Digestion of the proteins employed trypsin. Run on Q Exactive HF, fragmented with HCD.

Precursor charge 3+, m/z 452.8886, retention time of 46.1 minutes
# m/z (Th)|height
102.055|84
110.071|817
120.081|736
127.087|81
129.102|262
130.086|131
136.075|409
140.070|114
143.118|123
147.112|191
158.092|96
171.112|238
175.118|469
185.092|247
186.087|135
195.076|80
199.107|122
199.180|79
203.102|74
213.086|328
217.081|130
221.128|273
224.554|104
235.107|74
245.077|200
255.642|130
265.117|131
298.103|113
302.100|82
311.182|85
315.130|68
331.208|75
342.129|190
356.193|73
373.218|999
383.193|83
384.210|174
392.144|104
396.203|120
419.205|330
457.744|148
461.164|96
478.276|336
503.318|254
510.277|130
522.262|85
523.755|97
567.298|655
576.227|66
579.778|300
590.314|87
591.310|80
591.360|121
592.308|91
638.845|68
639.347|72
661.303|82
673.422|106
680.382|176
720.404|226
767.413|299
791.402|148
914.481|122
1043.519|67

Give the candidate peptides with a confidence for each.
1. TPDEFSIGHPTR, probability 99%

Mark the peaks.
y1 at 175.118 | y3 at 373.218 | y4 at 510.277 | y4++ at 255.642 | y5 at 567.298 | y6 at 680.382 | y7 at 767.413 | y7++ at 384.210 | y8 at 914.481 | y8++ at 457.744 | y9 at 1043.519 | y9++ at 522.262 | y10++ at 579.778 | y11+++ at 419.205 | b2 at 199.107 | y1-NH3 at 158.092 | y3-NH3 at 356.193 | a2 at 171.112 | int(PD-CO) at 185.092 | int(PD) at 213.086 | int(DE-CO) at 217.081 | int(FS) at 235.107 | int(DE) at 245.077 | int(PDE) at 342.129 | int(DEF) at 392.144 | int(PDEFS) at 576.227 | Imm-E at 102.055 | Imm-H at 110.071 | Imm-F at 120.081